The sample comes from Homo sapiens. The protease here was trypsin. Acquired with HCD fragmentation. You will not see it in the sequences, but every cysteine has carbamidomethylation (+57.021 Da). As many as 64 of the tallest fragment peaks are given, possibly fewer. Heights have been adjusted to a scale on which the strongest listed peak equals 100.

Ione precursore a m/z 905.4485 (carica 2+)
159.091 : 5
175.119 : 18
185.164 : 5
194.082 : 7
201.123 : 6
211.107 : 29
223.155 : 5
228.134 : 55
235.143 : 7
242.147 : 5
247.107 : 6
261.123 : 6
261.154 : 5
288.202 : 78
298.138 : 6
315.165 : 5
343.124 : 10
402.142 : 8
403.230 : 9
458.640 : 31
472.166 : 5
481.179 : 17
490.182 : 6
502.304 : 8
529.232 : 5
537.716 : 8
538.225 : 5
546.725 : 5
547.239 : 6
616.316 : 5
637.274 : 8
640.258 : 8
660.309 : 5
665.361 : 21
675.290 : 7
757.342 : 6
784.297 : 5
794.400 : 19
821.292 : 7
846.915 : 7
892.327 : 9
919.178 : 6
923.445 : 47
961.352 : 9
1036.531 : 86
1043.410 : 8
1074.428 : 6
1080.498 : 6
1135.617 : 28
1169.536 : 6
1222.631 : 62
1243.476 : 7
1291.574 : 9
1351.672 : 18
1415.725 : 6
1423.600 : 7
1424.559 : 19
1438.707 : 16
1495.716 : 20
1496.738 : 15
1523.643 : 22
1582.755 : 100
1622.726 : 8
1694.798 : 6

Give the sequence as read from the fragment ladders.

Converting the precursor at m/z 905.4485 (2+) to neutral mass gives 1808.882 Da.

Take water plus a proton (19.018) as the start and read the y series from the C-terminus:
y1 175.119: +156.101 = R
y2 288.202: +113.083 = L/I
y3 403.230: +115.028 = D
y5 665.361: +262.131 = possibly V + Y (order not shown)
y6 794.400: +129.039 = E
y7 923.445: +129.045 = a gap consistent with E
y8 1036.531: +113.086 = L/I
y10 1222.631: +186.100 = possibly S + V (order not shown)
y11 1351.672: +129.041 = E
y12 1438.707: +87.035 = S
y13 1495.716: +57.009 = G
y14 1582.755: +87.039 = S
What remains between the final y ion and the whole peptide (MH+)? 227.13 = possibly A + R, or L/I + N, or Q + V (order not shown)

b fragments, read from the N-terminus, starting with one proton (1.007):
b2 228.134: +227.127 = possibly A + R, or L/I + N, or Q + V (order not shown)
b3 315.165: +87.031 = S
b(n) 675.290: +360.125 = an unresolved gap

From b 675.290, y 1222.631 and the neutral mass: 87.02 = S
From b 675.290, y 1036.531 and the neutral mass: 99.08 = V

Result: {227.127}SGSESVL{129.045}E{262.131}DLR, incomplete where a mass is shown. L is written for L/I.

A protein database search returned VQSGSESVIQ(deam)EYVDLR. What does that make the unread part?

- VQ: calculated 227.127, observed 227.127
- Q(deam): calculated 129.043, observed 129.045
- YV: calculated 262.132, observed 262.131
Total: 1808.879 Da calculated, 1808.882 Da from the precursor.

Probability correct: 99%
Peak labels:
175.119 → y(1)
211.107 → b(2)-NH3
228.134 → b(2)
288.202 → y(2)
298.138 → b(3)-NH3
315.165 → b(3)
403.230 → y(3)
665.361 → y(5)
675.290 → b(7)
757.342 → b(8)-NH3
794.400 → y(6)
923.445 → y(7)
1036.531 → y(8)
1222.631 → y(10)
1291.574 → b(12)-NH3
1351.672 → y(11)
1438.707 → y(12)
1495.716 → y(13)
1582.755 → y(14)